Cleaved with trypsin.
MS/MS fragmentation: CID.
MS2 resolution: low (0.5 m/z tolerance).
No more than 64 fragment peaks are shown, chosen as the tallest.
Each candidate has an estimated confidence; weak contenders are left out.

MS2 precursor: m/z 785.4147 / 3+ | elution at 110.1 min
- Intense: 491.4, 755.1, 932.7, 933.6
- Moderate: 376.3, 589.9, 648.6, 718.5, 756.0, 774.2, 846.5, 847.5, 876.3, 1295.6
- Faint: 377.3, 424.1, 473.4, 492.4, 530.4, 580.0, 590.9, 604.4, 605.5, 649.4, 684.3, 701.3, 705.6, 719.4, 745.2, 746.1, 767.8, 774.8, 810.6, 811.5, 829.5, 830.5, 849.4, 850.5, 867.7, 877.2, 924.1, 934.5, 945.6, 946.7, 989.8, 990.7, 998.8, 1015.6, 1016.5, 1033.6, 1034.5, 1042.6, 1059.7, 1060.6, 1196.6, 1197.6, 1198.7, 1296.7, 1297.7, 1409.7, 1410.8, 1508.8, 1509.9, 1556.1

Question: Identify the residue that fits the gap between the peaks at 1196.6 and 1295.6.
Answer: A gap of 99.0 fits valine (V), residue mass 99.1.

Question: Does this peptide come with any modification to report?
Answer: Yes. The peptide carries the following: a TMT 6/10/11-plex tag on the N-terminus and a TMT 6/10/11-plex tag on K16.

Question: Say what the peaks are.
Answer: 376.3 is y1 +K(+229.16) | 491.4 is y2 +D | 604.4 is y3 +L | 718.5 is y4 +N | 846.5 is y5 +Q | 945.6 is y6 +V | 1059.7 is y7 +N | 530.4 is y7++ | 580.0 is y8++ +V | 998.8 is y15++ | 849.4 is b5 | 1033.6 is b7 +PS | 1196.6 is b8 +Y | 1295.6 is b9 +V | 648.6 is b9++ | 1409.7 is b10 +N | 1508.8 is b11 +V | 755.1 is b11++ | 876.3 is b13++ +QN | 932.7 is b14++ +L | 829.5 is y5-NH3 | 1042.6 is y7-NH3 | 1015.6 is b7-H2O | 589.9 is b8-H2O++ | 377.3 is y1 isotope | 492.4 is y2 isotope | 605.5 is y3 isotope | 719.4 is y4 isotope | 830.5 is y5-NH3 isotope | 847.5 is y5 isotope | 850.5 is b5 isotope | 1016.5 is b7-H2O isotope | 1060.6 is y7 isotope | 1296.7 is b9 isotope | 1410.8 is b10 isotope | 1509.9 is b11 isotope

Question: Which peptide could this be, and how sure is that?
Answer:
1. (+229.16)-ELFDDPSYVNVQNLDK(+229.16) | 0.99

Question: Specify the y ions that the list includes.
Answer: y1, y2, y3, y4, y5, y6, y7, y8 and y15.